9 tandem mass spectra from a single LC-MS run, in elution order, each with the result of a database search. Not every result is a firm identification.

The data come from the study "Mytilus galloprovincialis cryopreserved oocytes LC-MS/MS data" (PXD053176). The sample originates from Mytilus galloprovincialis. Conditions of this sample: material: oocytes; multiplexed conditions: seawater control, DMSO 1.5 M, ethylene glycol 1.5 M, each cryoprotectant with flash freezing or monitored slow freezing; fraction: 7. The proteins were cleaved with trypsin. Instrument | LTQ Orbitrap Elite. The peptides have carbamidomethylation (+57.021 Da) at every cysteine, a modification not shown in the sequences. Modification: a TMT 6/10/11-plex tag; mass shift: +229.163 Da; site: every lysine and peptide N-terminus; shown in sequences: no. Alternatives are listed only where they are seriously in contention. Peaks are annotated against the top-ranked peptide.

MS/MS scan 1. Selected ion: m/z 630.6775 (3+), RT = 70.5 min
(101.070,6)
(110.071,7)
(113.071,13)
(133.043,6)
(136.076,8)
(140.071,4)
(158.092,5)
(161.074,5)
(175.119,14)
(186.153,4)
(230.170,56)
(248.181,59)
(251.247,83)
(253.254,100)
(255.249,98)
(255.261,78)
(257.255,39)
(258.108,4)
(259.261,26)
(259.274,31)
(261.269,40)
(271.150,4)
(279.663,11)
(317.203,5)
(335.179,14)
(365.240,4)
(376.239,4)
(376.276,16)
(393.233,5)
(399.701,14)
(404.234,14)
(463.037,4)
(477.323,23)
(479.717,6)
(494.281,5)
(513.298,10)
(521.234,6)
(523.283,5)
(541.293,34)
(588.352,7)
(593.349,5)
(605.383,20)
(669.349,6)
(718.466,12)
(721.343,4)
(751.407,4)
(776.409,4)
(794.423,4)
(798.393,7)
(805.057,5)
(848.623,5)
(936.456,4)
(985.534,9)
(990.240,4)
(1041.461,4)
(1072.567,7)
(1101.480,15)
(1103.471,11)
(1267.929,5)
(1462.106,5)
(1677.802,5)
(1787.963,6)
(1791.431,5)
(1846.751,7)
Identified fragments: 376.28 is y1 +K, 477.32 is y2 +T, 605.38 is y3 +Q, 718.47 is y4 +I, 317.20 is b1 +S, 404.23 is b2 +S, 541.29 is b3 +H, 271.15 is b3++, 669.35 is b4 +Q, 335.18 is b4++, 798.39 is b5 +E, 399.70 is b5++, 479.72 is b6++ +C, 588.35 is y3-NH3, 523.28 is b3-H2O, 1041.46 is b7-H2O, 521.23 is b7-H2O++, 376.24 is a2, 513.30 is a3, 101.07 is imm. Q, 110.07 is imm. H, 133.04 is imm. C(cam), 230.17 is intact tag
Best candidate: SSHQECTLIQTK
Estimated confidence: 99%
Matched intensity: 28%
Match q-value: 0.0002
Precursor neutral mass: 1889.011 Da
Order not shown by the fragments: T7-L8

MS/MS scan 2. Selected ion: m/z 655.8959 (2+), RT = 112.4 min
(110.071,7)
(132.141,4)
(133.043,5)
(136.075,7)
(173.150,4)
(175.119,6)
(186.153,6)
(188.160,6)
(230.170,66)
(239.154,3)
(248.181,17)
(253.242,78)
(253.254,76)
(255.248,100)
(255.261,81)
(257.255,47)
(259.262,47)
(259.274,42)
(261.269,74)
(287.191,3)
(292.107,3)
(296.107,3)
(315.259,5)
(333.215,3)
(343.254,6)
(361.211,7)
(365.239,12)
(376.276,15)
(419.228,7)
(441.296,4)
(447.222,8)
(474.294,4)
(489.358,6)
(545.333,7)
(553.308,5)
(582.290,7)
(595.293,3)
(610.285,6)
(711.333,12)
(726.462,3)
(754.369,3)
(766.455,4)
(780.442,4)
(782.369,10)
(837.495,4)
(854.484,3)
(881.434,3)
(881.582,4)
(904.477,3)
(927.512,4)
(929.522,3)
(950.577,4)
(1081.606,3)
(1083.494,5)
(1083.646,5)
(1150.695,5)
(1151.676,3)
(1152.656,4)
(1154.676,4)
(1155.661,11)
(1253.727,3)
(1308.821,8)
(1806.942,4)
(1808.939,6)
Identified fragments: 175.12 is y1 +R, 766.46 is y7, 837.50 is y8 +A, 950.58 is y9 +I, 361.21 is b1 +M, 474.29 is b2 +I, 545.33 is b3 +A, 553.31 is y5-NH3, 333.22 is a1, 230.17 is intact tag
Best candidate: MIAPVPGIQR
Estimated confidence: 90%
Matched intensity: 12%
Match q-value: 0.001
Precursor neutral mass: 1309.777 Da
Order not shown by the fragments: P4-Q9

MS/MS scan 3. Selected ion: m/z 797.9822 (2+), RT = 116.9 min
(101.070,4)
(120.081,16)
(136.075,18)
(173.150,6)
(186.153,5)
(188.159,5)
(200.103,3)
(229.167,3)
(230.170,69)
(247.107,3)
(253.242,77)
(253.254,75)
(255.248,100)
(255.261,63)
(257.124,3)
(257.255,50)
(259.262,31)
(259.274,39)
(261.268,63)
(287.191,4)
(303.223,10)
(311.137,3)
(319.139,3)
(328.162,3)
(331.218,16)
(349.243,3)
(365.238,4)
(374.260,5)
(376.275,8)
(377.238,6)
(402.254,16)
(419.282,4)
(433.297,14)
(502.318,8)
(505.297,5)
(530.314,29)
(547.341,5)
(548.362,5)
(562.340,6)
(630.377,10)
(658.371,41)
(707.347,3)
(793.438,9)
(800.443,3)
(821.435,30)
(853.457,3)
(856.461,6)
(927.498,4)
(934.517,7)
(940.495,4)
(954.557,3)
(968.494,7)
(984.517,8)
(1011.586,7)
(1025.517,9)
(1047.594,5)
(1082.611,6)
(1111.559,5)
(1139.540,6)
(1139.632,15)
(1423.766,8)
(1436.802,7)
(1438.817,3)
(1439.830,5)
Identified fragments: 376.28 is y1 +K, 548.36 is y3 +AT, 377.24 is b1 +F, 505.30 is b2 +Q, 821.44 is b6, 934.52 is b7 +I, 1047.59 is b8 +L, 349.24 is a1, 793.44 is a6, 101.07 is imm. Q, 120.08 is imm. F, 230.17 is intact tag
Best candidate: FQTGGTILATK
Estimated confidence: 90%
Matched intensity: 17%
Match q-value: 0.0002
Precursor neutral mass: 1593.950 Da
Order not shown by the fragments: T3-T6, A9-T10

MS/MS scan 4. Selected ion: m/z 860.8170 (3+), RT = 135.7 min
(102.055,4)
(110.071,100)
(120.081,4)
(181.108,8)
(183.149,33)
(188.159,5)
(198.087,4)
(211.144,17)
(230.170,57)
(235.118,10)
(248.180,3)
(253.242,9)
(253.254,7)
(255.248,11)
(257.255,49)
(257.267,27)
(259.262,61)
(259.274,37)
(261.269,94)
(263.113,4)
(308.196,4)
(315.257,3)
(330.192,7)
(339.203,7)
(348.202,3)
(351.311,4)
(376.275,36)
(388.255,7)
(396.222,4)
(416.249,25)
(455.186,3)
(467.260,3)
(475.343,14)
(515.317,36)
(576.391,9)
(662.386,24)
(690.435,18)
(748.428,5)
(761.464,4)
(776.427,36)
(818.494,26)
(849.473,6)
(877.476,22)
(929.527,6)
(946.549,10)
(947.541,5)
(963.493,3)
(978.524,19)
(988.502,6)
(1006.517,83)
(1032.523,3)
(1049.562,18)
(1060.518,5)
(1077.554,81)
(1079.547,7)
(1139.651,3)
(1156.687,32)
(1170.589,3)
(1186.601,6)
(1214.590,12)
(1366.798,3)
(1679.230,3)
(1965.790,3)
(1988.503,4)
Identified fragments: 376.28 is y1 +K, 475.34 is y2 +V, 576.39 is y3 +T, 690.44 is y4 +N, 761.46 is y5 +A, 818.49 is y6 +G, 946.55 is y7 +Q, 1156.69 is y9 +PI, 416.25 is b1 +W, 515.32 is b2 +V, 662.39 is b3 +F, 776.43 is b4 +N, 877.48 is b5 +T, 1006.52 is b6 +E, 1077.55 is b7 +A, 929.53 is y7-NH3, 1139.65 is y9-NH3, 988.50 is b6-H2O, 1060.52 is b7-NH3, 388.26 is a1, 748.43 is a4, 978.52 is a6, 1049.56 is a7, 183.15 is internal PL-CO, 211.14 is internal PL, 235.12 is internal HP, 308.20 is internal PLP, 339.20 is internal PIQ, 348.20 is internal HPL, 396.22 is internal PIQG, 467.26 is internal PIQGA, 102.06 is imm. E, 110.07 is imm. H, 120.08 is imm. F, 230.17 is intact tag
Best candidate: WVFNTEAHPLPIQGANTVK
Estimated confidence: 99%
Matched intensity: 66%
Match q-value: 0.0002
Precursor neutral mass: 2579.429 Da
Order not shown by the fragments: H8-L10, P11-I12

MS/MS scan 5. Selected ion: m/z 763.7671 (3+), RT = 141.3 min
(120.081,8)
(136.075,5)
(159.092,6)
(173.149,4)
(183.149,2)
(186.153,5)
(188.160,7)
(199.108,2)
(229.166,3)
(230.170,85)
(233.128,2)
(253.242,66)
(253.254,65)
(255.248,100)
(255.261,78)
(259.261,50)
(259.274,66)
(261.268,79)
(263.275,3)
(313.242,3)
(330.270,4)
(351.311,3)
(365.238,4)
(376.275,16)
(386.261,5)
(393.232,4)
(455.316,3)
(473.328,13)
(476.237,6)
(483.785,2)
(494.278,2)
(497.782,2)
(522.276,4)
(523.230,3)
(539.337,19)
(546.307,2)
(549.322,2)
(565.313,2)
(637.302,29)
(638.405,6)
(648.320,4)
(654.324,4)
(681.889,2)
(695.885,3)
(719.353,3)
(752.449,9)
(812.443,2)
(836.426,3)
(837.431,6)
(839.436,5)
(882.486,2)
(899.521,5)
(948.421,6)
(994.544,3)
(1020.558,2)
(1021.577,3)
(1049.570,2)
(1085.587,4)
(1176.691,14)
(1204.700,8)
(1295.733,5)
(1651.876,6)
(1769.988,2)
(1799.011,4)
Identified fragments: 376.28 is y1 +K, 539.34 is y2 +Y, 638.41 is y3 +V, 752.45 is y4 +N, 899.52 is y5 +F, 1085.59 is y6 +W, 1295.73 is y8 +PI, 393.23 is b1 +Y, 522.28 is b2 +E, 637.30 is b3 +D, 994.54 is b4 +K, 497.78 is b4++, 546.31 is b5++ +P, 1204.70 is b6 +I, 695.89 is b7++ +W, 1651.88 is b9 +FN, 882.49 is y5-NH3, 365.24 is a1, 494.28 is a2, 120.08 is imm. F, 136.08 is imm. Y, 159.09 is imm. W, 230.17 is intact tag
Best candidate: YEDKPIWFNVYK
Estimated confidence: 99%
Matched intensity: 27%
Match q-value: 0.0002
Precursor neutral mass: 2288.279 Da
Order not shown by the fragments: none

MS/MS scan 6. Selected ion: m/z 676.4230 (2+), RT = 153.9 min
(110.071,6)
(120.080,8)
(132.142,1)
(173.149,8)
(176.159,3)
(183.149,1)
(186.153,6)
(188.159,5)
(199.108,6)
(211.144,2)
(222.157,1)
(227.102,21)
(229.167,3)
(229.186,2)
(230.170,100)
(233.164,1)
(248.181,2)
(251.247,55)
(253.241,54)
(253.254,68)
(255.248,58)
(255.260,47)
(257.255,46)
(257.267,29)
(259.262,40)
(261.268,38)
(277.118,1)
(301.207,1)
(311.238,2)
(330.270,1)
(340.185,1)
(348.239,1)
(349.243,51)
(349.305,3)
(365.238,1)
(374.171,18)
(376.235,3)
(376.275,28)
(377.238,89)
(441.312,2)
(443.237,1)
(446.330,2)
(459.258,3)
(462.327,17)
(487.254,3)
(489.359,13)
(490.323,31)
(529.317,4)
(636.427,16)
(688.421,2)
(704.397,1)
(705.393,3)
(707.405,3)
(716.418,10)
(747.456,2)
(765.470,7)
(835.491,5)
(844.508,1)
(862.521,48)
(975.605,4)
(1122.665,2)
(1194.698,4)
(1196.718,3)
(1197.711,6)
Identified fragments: 376.28 is y1 +K, 489.36 is y2 +I, 636.43 is y3 +F, 765.47 is y4 +E, 862.52 is y5 +P, 975.61 is y6 +I, 377.24 is b1 +F, 490.32 is b2 +I, 716.42 is b4 +PE, 747.46 is y4-H2O, 844.51 is y5-H2O, 349.24 is a1, 462.33 is a2, 688.42 is a4, 340.19 is internal IPE, 374.17 is internal PEF, 487.25 is internal IPEF, 120.08 is imm. F, 230.17 is intact tag
Best candidate: FIPEFIK
Estimated confidence: 99%
Matched intensity: 45%
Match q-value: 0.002
Precursor neutral mass: 1350.831 Da
Order not shown by the fragments: none

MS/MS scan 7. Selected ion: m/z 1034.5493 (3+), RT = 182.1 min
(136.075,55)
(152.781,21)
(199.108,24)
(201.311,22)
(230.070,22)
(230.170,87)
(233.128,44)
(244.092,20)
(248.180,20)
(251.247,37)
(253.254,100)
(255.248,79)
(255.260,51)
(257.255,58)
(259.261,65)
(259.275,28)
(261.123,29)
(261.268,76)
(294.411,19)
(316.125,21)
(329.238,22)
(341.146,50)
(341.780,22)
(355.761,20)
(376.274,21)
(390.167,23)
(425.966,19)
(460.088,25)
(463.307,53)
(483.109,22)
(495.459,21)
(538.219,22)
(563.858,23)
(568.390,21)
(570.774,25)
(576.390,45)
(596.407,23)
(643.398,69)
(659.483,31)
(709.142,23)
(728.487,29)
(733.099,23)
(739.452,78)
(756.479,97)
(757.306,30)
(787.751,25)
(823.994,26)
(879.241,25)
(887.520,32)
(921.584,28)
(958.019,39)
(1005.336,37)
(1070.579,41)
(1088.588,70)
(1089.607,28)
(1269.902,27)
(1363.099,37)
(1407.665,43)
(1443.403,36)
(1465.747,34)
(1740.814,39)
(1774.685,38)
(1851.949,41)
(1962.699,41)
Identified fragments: 376.27 is y1 +K, 463.31 is y2 +S, 576.39 is y3 +L, 739.45 is y4 +Y, 329.24 is b1 +V, 643.40 is b4 +INS, 756.48 is b5 +I, 887.52 is b6 +M, 1088.59 is b8 +NS, 1070.58 is b8-H2O, 728.49 is a5, 341.15 is internal NPE, 136.08 is imm. Y, 230.17 is intact tag
Best candidate: VINSIMNSPYANLYNPENVYLSK
Estimated confidence: 90%
Matched intensity: 31%
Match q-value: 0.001
Precursor neutral mass: 3100.626 Da
Order not shown by the fragments: I2-S4, N7-S8, P9-V19

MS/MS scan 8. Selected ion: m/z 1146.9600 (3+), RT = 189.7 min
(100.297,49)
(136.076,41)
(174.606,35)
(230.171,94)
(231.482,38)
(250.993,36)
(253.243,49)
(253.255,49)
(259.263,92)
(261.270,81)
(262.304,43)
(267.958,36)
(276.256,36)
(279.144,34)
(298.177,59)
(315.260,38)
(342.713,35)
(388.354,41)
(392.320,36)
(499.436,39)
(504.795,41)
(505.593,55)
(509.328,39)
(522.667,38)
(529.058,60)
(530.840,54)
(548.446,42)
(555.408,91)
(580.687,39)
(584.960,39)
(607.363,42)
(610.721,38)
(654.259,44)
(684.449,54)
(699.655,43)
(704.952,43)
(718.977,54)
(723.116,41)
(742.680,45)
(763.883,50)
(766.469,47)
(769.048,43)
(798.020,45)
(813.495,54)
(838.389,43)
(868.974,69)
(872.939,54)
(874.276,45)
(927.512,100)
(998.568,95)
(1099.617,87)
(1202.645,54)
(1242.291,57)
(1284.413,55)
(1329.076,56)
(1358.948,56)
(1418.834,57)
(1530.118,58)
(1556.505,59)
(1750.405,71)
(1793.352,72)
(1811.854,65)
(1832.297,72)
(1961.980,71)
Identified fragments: 927.51 is y5, 555.41 is b3 +IVI, 684.45 is b4 +E, 813.50 is b5 +E, 998.57 is b7 +GQ, 1099.62 is b8 +T, 315.26 is a1, 136.08 is imm. Y, 230.17 is intact tag
Best candidate: IVIEEGQTITATCLAQGSPSIIYTWTK
Estimated confidence: 60%
Precursor neutral mass: 3437.858 Da

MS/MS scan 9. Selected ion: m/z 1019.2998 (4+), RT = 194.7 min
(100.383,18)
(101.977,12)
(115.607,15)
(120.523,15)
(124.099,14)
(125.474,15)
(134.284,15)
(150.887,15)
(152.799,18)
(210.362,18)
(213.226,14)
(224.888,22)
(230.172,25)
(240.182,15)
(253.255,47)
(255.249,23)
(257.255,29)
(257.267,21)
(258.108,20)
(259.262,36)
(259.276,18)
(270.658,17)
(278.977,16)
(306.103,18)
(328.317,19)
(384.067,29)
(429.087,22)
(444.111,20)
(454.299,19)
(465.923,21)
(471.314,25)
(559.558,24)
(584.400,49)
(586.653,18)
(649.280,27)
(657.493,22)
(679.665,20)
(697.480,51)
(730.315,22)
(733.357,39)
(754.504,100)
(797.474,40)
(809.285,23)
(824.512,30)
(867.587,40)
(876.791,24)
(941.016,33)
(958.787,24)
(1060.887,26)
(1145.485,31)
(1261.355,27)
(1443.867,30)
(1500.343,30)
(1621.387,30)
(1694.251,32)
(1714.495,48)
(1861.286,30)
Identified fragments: 471.31 is b2 +QI, 584.40 is b3 +L, 697.48 is b4 +L, 754.50 is b5 +G, 867.59 is b6 +I, 230.17 is intact tag
Best candidate: QILLGIQELLNEPNIKDPAQAEAYTIYCQNR
Estimated confidence: 60%
Precursor neutral mass: 4073.170 Da